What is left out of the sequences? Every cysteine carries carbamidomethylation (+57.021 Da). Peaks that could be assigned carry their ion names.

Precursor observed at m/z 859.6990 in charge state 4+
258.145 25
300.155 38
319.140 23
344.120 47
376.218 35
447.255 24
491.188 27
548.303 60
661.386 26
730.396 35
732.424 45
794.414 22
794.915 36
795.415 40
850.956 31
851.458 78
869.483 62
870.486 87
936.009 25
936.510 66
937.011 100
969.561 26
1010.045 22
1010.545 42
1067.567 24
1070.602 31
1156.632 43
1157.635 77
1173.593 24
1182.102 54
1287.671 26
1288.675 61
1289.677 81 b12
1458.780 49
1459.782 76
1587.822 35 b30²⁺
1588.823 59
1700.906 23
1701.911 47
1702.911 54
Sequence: KTPAELSTNSLFGMGNPLLDISAVVDKDFLDK 60%
Measured neutral mass: 3434.767 Da
Probably co-isolated: VINDNFGIIEGLMSTVHAITATQK (3+, m/z 858.12): y3 376.218, y4 447.255, y5 548.303, y6 661.386, y7 732.424, y8 869.483, y11 1156.632, y12 1287.671

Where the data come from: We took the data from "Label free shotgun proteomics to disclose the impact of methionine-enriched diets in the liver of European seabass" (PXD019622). The biological source of the sample is Dicentrarchus labrax. Sample details: material: liver; time: 85 days of feeding. Enzyme: trypsin. Data acquired on Q Exactive.